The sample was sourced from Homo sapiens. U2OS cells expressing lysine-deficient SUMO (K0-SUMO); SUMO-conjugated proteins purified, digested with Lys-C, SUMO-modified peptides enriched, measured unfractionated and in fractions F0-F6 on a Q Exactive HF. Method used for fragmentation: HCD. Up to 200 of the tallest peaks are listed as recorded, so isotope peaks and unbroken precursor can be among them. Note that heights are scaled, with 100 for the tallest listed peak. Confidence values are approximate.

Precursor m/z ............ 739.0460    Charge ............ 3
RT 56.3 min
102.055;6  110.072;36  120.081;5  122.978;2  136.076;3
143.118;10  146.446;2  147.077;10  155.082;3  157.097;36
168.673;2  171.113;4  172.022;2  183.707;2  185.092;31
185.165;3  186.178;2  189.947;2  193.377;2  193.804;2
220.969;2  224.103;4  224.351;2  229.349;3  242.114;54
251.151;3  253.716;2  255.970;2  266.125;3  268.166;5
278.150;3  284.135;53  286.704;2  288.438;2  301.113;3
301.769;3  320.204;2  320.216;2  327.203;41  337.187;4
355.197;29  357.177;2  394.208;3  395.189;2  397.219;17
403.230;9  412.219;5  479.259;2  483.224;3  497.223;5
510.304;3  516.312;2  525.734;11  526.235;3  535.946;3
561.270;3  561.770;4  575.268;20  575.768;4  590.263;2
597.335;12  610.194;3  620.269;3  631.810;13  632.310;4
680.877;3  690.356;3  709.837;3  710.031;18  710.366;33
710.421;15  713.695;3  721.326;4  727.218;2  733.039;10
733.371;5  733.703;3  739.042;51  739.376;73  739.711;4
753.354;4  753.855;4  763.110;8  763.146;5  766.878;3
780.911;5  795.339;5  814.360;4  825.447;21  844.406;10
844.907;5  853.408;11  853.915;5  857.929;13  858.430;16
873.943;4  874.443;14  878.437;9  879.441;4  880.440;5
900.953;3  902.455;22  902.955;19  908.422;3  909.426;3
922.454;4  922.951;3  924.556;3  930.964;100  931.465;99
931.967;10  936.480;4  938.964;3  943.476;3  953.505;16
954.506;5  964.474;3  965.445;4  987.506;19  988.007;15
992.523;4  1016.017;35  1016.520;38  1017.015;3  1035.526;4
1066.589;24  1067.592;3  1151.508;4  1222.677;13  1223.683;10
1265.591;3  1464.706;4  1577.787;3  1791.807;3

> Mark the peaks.
147.077 (y1 +Q), 284.135 (y2 +H), 397.219 (y3 +L), 510.304 (y4 +I), 597.335 (y5 +S), 710.421 (y6 +L), 825.447 (y7 +D), 953.505 (y8 +Q), 1066.589 (y9 +I), 1222.677 (y11 +GV), 780.911 (y15 2+), 873.943 (y17 2+ +GE), 902.455 (y18 2+ +G), 930.964 (y19 2+ +G), 987.506 (y20 2+ +L), 1016.017 (y21 2+ +G), 710.031 (y22 3+ +P), 185.092 (b2 +SP), 242.114 (b3 +G), 355.197 (b4 +L), 412.219 (b5 +G), 497.223 (b12 2+), 525.734 (b13 2+ +G), 575.268 (b14 2+ +V), 631.810 (b15 2+ +I), 753.354 (b17 2+ +QD), 853.408 (b19 2+ +LS), 266.125 (y2-H2O), 936.480 (y8-NH3), 922.454 (y19-NH3 2+), 224.103 (b3-H2O), 337.187 (b4-H2O), 394.208 (b5-H2O), 844.406 (b19-H2O 2+), 900.953 (b20-H2O 2+), 157.097 (a2), 327.203 (a4), 733.039 (parent-H2O 3+), 739.042 (parent 3+), 143.118 (int GL-CO), 155.082 (int PG), 171.113 (int GL), 251.151 (int LH), 268.166 (int PGL), 301.113 (int GGGE), 357.177 (int IQD), 102.055 (imm E), 110.072 (imm H), 526.235 (b13 2+ iso1), 575.768 (b14 2+ iso1), 632.310 (b15 2+ iso1), 710.366 (y22 3+ iso1), 733.371 (parent-H2O 3+ iso1), 733.703 (parent-H2O 3+ iso2), 739.376 (parent 3+ iso1), 739.711 (parent 3+ iso2), 753.855 (b17 2+ iso1), 844.907 (b19-H2O 2+ iso1), 853.915 (b19 2+ iso1), 902.955 (y18 2+ iso1), 922.951 (y19-NH3 2+ iso1), 931.465 (y19 2+ iso1), 931.967 (y19 2+ iso2), 954.506 (y8 iso1), 988.007 (y20 2+ iso1), 1016.520 (y21 2+ iso1), 1017.015 (y21 2+ iso2), 1067.592 (y9 iso1), 1223.683 (y11 iso1)

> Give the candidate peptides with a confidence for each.
SPGLGGGEGGSHGVIQDLSILHQ
Conf.: 99%
Runners-up: -